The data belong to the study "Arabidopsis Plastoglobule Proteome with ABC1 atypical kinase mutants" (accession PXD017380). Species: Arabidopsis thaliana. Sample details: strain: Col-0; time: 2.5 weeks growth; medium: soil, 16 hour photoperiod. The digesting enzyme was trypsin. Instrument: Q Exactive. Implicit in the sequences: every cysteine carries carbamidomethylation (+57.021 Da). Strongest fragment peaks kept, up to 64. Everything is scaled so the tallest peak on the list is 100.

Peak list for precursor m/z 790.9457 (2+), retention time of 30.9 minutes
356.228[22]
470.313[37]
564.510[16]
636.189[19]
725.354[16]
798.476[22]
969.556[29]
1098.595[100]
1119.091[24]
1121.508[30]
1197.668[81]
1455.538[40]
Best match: LGNVVEGNTQVPVVR (90%)
Modifications: none; Formula: C68H117N21O22; Intensity explained: 62%; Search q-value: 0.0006; Observed mass: 1579.877 Da; Order taken from the database: L1-V4, G7-V11, P12-R15
Fragment ions:
470.31 → y4
969.56 → y9
1098.60 → y10 +E
1197.67 → y11 +V
356.23 → y3-NH3